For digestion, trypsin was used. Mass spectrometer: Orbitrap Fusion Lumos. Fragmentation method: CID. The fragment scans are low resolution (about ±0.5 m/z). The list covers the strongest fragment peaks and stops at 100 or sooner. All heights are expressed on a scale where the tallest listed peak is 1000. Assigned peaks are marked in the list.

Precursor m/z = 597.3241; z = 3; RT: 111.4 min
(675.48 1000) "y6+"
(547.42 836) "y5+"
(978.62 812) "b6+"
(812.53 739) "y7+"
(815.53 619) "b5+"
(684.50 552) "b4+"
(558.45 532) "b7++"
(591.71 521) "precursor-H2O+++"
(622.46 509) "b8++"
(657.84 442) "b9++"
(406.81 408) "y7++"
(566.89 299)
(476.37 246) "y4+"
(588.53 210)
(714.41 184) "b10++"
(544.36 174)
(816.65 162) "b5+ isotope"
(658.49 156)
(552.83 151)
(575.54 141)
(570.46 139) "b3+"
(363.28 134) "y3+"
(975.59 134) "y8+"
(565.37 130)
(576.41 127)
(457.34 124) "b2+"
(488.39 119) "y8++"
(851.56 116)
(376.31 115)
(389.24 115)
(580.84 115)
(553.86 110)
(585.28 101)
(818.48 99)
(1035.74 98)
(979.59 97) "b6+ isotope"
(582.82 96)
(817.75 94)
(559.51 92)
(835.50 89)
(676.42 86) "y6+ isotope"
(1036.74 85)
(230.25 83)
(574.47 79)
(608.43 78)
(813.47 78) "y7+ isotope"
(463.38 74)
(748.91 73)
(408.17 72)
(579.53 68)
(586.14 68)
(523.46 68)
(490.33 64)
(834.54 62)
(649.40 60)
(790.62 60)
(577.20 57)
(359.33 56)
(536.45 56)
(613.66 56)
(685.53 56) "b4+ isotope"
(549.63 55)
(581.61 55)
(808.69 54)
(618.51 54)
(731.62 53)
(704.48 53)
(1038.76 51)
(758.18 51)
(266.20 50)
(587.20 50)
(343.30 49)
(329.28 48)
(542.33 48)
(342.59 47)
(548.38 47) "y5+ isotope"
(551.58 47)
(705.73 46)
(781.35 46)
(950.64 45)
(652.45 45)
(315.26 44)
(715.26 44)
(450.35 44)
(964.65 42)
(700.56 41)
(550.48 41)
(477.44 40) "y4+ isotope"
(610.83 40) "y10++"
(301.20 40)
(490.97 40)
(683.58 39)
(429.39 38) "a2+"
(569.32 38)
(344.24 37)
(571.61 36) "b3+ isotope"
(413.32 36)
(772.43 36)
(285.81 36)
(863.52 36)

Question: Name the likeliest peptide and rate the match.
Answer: [+229.1629]-NLLNMYHQALSTR - secure, 99%